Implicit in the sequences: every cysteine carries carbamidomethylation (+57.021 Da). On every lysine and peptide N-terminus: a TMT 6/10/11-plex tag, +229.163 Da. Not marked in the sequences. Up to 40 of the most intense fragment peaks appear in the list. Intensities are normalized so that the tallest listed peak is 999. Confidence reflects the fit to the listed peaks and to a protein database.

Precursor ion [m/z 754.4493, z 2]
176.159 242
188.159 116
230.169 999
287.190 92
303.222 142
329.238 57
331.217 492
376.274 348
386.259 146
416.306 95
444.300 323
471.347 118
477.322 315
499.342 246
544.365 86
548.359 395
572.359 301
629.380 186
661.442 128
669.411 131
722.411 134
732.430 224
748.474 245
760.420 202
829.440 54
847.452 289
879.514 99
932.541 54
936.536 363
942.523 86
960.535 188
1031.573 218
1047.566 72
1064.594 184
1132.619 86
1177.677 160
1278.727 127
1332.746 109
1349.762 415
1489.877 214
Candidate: TLQGMSIATK (confidence 99%)
Mods: only the fixed ones
Formula: C60[13C]8H120N14[15N]2O19S
Calculated mass: 1506.8845 Da
Error: -0.3 ppm
Cleavages seen: 9 of 9
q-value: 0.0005
Protein: MACPF domain-containing protein (NEMVEDRAFT_v1g196264, A7RF42)
Protein positions: 238-247
Taxon: Nematostella vectensis
Residues whose order the peaks leave open: none
Fragment annotation: 230.17 = intact tag; 303.22 = a1+; 331.22 = b1+; 376.27 = y1+; 416.31 = a2+; 444.30 = b2+; 477.32 = y2+; 544.37 = a3+; 548.36 = y3+; 572.36 = b3+; 629.38 = b4+; 661.44 = y4+; 732.43 = a5+; 748.47 = y5+; 760.42 = b5+; 829.44 = b6-H2O+; 847.45 = b6+; 879.51 = y6+; 932.54 = a7+; 936.54 = y7+; 942.52 = b7-H2O+; 960.54 = b7+; 1031.57 = b8+; 1047.57 = y8-NH3+; 1064.59 = y8+; 1132.62 = b9+; 1177.68 = y9+

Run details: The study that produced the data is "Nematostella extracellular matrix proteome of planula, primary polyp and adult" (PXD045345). The sample was sourced from Nematostella vectensis. Sample conditions: material: decellularized mesoglea (extracellular matrix). Protein cleavage by trypsin. The data come from Q Exactive.